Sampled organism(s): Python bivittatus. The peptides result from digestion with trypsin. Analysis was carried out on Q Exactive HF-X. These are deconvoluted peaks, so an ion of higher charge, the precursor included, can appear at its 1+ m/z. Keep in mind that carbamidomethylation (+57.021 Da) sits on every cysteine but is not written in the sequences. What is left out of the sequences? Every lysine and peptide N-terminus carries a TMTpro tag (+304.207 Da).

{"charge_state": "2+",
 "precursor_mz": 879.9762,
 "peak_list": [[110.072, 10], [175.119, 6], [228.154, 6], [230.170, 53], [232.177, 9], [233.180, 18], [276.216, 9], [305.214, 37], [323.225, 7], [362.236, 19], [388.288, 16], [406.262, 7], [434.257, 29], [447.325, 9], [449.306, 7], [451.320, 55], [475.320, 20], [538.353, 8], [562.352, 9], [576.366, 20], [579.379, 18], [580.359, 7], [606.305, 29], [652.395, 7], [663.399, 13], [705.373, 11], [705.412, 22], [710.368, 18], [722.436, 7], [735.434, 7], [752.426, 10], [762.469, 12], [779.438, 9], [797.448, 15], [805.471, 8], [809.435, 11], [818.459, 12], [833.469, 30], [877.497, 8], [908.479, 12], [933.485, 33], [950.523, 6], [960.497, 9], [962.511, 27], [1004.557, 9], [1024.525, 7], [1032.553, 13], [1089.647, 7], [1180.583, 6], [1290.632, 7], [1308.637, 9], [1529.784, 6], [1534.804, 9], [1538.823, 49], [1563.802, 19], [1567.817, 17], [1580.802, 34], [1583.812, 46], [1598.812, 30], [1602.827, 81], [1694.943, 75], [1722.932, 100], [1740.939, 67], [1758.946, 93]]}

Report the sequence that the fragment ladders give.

For the precursor at m/z 879.9762 in charge state 2+, the neutral mass is 1757.938 Da.

The b-ion series, read from the N-terminus, with a start of 1.007 (one proton):
b1 434.257: +433.250 = E with the terminal +304.21
b3 606.305: +172.048 = perhaps D + G (order unknown)
b4 705.373: +99.068 = V
b5 818.459: +113.086 = L/I
b6 933.485: +115.026 = D
b7 1032.553: +99.068 = V
b9 1308.637: +276.084 = perhaps E + M(+15.99) (order unknown)
Delta (MH+ - H2O - last b): 432.30 = K(+304.21)

Partial sequence: E[172.048]VLDV[276.084]K. L stands for leucine or isoleucine, which have the same mass.

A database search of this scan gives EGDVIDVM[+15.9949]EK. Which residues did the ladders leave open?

- GD: calculated 172.048, observed 172.048
- M[+15.9949]E: calculated 276.078, observed 276.084
Peptide mass: 1757.937 Da (calculated).

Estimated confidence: very strong
Matched peaks: 305.214 [tag ion] | 406.262 [a1] | 434.257 [b1] | 451.320 [y1] | 562.352 [y2-H2O] | 580.359 [y2] | 606.305 [b3] | 663.399 [y3-CH4SO] | 705.373 [b4] | 710.368 [y3-NH3] | 762.469 [y4-CH4SO] | 809.435 [y4-NH3] | 818.459 [b5] | 877.497 [y5-CH4SO] | 933.485 [b6] | 1004.557 [a7] | 1032.553 [b7] | 1089.647 [y7-CH4SO] | 1290.632 [b9-H2O] | 1308.637 [b9] | 1758.946 [precursor]